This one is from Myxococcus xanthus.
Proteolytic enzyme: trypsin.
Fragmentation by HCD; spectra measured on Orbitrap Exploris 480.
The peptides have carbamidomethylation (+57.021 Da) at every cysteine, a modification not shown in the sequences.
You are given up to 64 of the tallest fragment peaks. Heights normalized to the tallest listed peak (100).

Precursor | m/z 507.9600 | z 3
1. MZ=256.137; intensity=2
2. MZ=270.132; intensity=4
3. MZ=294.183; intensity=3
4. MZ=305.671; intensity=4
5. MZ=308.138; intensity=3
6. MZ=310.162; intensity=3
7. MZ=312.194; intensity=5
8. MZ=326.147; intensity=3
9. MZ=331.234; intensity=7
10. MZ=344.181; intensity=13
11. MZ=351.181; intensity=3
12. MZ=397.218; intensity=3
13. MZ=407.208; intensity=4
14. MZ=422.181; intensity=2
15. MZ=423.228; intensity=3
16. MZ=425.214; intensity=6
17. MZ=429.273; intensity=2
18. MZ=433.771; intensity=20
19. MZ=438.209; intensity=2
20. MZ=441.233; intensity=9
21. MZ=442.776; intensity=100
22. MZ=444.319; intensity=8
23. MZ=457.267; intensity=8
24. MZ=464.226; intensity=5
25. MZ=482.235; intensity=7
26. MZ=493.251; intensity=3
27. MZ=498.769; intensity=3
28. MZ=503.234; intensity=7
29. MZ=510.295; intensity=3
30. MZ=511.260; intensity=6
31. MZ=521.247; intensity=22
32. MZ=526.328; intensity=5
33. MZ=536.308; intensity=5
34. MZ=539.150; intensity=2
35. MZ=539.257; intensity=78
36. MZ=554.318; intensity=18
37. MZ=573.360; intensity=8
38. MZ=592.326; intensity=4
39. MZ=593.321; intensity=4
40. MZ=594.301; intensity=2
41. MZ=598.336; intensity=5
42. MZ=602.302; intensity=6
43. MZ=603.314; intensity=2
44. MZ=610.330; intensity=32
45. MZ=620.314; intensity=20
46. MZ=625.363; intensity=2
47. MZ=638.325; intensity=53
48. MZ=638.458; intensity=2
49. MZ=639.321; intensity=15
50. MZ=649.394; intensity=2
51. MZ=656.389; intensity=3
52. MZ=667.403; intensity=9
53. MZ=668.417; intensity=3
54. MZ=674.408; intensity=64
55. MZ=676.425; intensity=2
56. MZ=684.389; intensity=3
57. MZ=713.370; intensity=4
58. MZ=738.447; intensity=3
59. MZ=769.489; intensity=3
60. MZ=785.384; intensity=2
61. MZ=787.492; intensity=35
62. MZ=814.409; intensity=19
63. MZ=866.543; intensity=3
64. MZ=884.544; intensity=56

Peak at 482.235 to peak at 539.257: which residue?
The step is 57.022; glycine (G) has residue mass 57.021 and matches it.

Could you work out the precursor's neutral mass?
The calculation (m/z − 1.00728) × 3 returns 1520.858 Da.

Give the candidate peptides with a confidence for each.
HSTVGGVPLTELIAK
Confidence: 99%

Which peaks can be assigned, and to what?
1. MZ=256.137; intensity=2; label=?
2. MZ=270.132; intensity=4; label=b6 2+
3. MZ=294.183; intensity=3; label=internal PLT-H2O
4. MZ=305.671; intensity=4; label=?
5. MZ=308.138; intensity=3; label=b3-H2O
6. MZ=310.162; intensity=3; label=?
7. MZ=312.194; intensity=5; label=internal PLT
8. MZ=326.147; intensity=3; label=b3
9. MZ=331.234; intensity=7; label=y3
10. MZ=344.181; intensity=13; label=internal LTE
11. MZ=351.181; intensity=3; label=?
12. MZ=397.218; intensity=3; label=a4
13. MZ=407.208; intensity=4; label=b4-H2O
14. MZ=422.181; intensity=2; label=?
15. MZ=423.228; intensity=3; label=?
16. MZ=425.214; intensity=6; label=b4
17. MZ=429.273; intensity=2; label=?
18. MZ=433.771; intensity=20; label=y8-H2O 2+
19. MZ=438.209; intensity=2; label=?
20. MZ=441.233; intensity=9; label=internal PLTE
21. MZ=442.776; intensity=100; label=y8 2+
22. MZ=444.319; intensity=8; label=y4
23. MZ=457.267; intensity=8; label=internal LTEL
24. MZ=464.226; intensity=5; label=b5-H2O
25. MZ=482.235; intensity=7; label=b5
26. MZ=493.251; intensity=3; label=?
27. MZ=498.769; intensity=3; label=?
28. MZ=503.234; intensity=7; label=?
29. MZ=510.295; intensity=3; label=?
30. MZ=511.260; intensity=6; label=a6
31. MZ=521.247; intensity=22; label=b6-H2O
32. MZ=526.328; intensity=5; label=?
33. MZ=536.308; intensity=5; label=?
34. MZ=539.150; intensity=2; label=?
35. MZ=539.257; intensity=78; label=b6
36. MZ=554.318; intensity=18; label=internal PLTEL
37. MZ=573.360; intensity=8; label=y5
38. MZ=592.326; intensity=4; label=?
39. MZ=593.321; intensity=4; label=?
40. MZ=594.301; intensity=2; label=?
41. MZ=598.336; intensity=5; label=?
42. MZ=602.302; intensity=6; label=?
43. MZ=603.314; intensity=2; label=?
44. MZ=610.330; intensity=32; label=a7
45. MZ=620.314; intensity=20; label=b7-H2O
46. MZ=625.363; intensity=2; label=?
47. MZ=638.325; intensity=53; label=b7
48. MZ=638.458; intensity=2; label=?
49. MZ=639.321; intensity=15; label=?
50. MZ=649.394; intensity=2; label=y13 2+
51. MZ=656.389; intensity=3; label=?
52. MZ=667.403; intensity=9; label=internal PLTELI
53. MZ=668.417; intensity=3; label=?
54. MZ=674.408; intensity=64; label=y6
55. MZ=676.425; intensity=2; label=?
56. MZ=684.389; intensity=3; label=y14-NH3 2+
57. MZ=713.370; intensity=4; label=?
58. MZ=738.447; intensity=3; label=?
59. MZ=769.489; intensity=3; label=?
60. MZ=785.384; intensity=2; label=?
61. MZ=787.492; intensity=35; label=y7
62. MZ=814.409; intensity=19; label=?
63. MZ=866.543; intensity=3; label=?
64. MZ=884.544; intensity=56; label=y8

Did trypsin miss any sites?
No missed cleavages.